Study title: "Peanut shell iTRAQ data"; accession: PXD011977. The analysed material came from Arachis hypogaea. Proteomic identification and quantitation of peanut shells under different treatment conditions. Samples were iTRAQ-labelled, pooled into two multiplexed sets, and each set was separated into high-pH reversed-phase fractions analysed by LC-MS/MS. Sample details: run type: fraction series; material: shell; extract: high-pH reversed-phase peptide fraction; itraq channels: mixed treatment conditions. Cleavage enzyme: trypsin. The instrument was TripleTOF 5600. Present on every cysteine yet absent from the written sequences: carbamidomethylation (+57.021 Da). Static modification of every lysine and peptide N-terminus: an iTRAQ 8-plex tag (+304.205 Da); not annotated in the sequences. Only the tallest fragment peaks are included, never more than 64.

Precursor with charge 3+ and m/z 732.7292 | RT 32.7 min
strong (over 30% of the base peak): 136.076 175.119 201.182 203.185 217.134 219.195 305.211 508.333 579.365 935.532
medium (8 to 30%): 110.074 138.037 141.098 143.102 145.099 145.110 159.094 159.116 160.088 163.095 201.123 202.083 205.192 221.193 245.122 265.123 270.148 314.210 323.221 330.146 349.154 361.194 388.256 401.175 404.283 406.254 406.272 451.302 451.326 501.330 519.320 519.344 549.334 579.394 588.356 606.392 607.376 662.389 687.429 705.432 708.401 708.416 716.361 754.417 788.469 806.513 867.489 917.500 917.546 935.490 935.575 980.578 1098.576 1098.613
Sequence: TISVTEYLNYEAGK
How sure: 0.99
Formula: C85[13C]14H158N22[15N]2O31
Share of listed intensity explained: 33%
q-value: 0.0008
Precursor neutral mass: 2195.166 Da
Residues whose order the peaks leave open: S3-V4, T5-E6, L8-Y10
Peak identities: 136.076 -> immonium Y, 305.211 -> whole tag, 406.254 -> b1, 451.326 -> y1, 501.330 -> b2-H2O, 508.333 -> y2, 519.344 -> b2, 579.365 -> y3, 588.356 -> b3-H2O, 687.429 -> b4-H2O, 705.432 -> b4, 708.416 -> y4, 788.469 -> b5-H2O, 935.532 -> b6, 1098.613 -> b7